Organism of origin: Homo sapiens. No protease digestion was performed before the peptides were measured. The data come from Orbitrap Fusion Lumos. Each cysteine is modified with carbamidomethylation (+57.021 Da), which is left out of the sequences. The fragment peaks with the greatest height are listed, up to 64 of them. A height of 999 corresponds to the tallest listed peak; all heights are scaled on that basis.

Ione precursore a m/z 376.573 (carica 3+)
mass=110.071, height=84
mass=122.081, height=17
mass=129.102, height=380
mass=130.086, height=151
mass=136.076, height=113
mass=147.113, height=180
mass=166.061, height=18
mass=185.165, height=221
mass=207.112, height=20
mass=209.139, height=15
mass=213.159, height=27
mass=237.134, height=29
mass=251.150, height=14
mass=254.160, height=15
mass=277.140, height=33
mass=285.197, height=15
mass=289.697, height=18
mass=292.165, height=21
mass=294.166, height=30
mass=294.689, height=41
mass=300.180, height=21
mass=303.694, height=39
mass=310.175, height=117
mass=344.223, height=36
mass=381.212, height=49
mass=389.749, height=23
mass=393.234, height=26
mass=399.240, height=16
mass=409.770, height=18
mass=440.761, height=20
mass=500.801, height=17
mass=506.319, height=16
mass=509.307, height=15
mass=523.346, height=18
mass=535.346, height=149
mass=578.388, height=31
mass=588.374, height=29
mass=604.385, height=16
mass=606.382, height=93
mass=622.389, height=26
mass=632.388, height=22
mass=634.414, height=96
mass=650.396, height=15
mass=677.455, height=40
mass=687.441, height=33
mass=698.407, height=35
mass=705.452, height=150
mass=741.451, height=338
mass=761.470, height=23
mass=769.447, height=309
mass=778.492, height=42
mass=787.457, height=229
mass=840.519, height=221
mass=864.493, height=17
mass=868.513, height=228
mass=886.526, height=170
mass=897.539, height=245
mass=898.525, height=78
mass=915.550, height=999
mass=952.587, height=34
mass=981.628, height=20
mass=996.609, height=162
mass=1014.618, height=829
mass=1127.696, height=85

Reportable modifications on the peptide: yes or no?
No, nothing to report.

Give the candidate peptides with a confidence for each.
- IVHRIKAYK: 99%

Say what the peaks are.
m/z 915.550: y7
m/z 1014.618: y8
m/z 129.102: y1-18
m/z 185.165: a2
m/z 147.113: y1
m/z 130.086: y1-17
m/z 535.346: int HRIK
m/z 310.175: y2
m/z 136.076: Imm-Y
m/z 1127.696: p
m/z 110.071: Imm-H
m/z 898.525: y7-17
m/z 381.212: y3
m/z 778.492: y6
m/z 294.166: int HR
m/z 237.134: int VH
m/z 213.159: b2
m/z 393.234: int VHR
m/z 622.389: y5
m/z 389.749: y6^2
m/z 761.470: y6-17
m/z 292.165: y2-18
m/z 409.770: b7^2
m/z 506.319: b4
m/z 509.307: y4
m/z 209.139: int VH-28

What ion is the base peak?
Identity of m/z 915.550: y7 - the last 7 residues (HRIKAYK), charge 1+.

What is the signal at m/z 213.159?
The annotation at m/z 213.159 is b2, which stands for the first 2 residues (IV), charge 1+.

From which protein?
Testis-expressed protein 30 (TEX30, Q5JUR7), residues 71 to 79.